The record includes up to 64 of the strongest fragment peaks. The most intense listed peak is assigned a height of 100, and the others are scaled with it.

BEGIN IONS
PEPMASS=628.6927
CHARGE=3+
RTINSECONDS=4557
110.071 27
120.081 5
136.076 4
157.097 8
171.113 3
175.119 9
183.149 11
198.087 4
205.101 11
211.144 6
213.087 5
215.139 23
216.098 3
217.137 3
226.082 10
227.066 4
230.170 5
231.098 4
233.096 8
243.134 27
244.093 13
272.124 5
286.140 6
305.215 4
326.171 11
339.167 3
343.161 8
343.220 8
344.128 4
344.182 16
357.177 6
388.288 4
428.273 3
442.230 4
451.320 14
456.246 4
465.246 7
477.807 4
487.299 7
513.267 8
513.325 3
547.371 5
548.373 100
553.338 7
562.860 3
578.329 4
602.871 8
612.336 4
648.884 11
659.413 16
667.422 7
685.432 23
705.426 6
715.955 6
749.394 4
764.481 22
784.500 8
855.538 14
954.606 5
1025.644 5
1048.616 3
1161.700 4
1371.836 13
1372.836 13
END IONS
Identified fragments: 548.373: y2+ | 243.134: b2+ | 110.071: H immonium | 215.139: a2+ | 685.432: y3+ | 344.182: b3+ | 855.538: y5+ | 451.320: y1+ | 326.171: b3-H2O+ | 648.884: y10++ | 205.101: TM-CO internal | 343.220: y3++ | 233.096: TM internal | 343.161: GDVA internal | 784.500: y4+ | 667.422: y3-H2O+ | 705.426: y11++ | 286.140: LGD internal | 954.606: y6+ | 1025.644: y7+ | 213.087: ET-H2O internal | 272.124: GDV internal | 305.215: tag ion | 477.807: y6++ | 231.098: ET internal | 171.113: LG internal | 513.325: y7++ | 562.860: y8++ | 428.273: y5++
Possible sequences:
1) IETMLGDVAVAVHPK[TMTpro] (confidence 0.99)
Modified residues: a TMTpro tag on K15
Formula: C78[13C]7H143N19[15N]2O24S
Theoretical neutral mass: 1883.0511 Da
Explained intensity: 61%
Bond coverage: 12 of 14
Organism: Mus musculus
Measured neutral mass: 1883.056 Da

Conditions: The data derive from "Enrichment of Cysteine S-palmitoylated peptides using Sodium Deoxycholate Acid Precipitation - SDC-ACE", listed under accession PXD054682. Organisms in this study: Acyrthosiphon pisum and Mus musculus. Experimental condition: material: tissue membrane protein fraction (pooled TMT mix of six tissues); tmt channels: kidney, heart, brain, liver, brown adipose tissue, white adipose tissue (2 replicates each), tissue mixture; extract: SDC-ACE enriched de-palmitoylated peptides; method: TMTpro labelling, high pH RP fractionation, Orbitrap Exploris 480, HCD; fraction: high pH fraction 04. The protease here was trypsin. Fragmentation = HCD.